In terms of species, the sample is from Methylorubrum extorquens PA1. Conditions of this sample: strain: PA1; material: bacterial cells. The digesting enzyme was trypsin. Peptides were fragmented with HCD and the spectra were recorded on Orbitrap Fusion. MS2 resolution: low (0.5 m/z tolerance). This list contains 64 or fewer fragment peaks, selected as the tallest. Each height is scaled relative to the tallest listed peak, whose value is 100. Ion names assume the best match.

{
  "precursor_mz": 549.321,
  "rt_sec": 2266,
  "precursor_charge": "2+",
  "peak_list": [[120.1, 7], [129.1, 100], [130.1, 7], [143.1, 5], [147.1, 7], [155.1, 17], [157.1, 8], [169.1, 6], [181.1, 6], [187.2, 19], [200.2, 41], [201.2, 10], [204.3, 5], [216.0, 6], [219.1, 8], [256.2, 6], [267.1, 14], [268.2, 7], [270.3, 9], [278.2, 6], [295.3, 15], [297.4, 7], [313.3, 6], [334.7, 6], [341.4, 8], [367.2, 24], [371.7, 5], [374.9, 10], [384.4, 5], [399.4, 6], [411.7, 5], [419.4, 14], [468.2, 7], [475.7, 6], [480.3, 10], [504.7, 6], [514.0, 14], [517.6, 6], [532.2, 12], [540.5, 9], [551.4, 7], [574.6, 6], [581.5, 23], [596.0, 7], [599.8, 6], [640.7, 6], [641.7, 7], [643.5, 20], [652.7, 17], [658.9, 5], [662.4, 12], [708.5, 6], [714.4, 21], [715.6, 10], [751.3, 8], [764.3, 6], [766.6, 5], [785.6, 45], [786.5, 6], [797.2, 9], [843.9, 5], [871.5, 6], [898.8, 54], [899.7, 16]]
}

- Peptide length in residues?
  10 amino acid residues.

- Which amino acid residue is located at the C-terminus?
  Lysine, symbol K.

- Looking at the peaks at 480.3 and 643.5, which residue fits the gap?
  The spacing comes out at 163.2. That corresponds to tyrosine (Y), residue mass 163.1.

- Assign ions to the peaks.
  129.1 is y1-H2O | 147.1 is y1 | 187.2 is y2-NH3 | 200.2 is b2 | 204.3 is y2 | 295.3 is b3-H2O | 313.3 is b3 | 367.2 is y3 or b4-NH3 | 384.4 is b4 | 480.3 is y4 | 514.0 is y9²⁺ | 540.5 is p-H2O²⁺ | 643.5 is y5 | 714.4 is y6 | 785.6 is y7 | 786.5 is y7+i | 898.8 is y8 | 899.7 is y8+i

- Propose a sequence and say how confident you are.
  AKLAAYLYGK (confidence 0.99)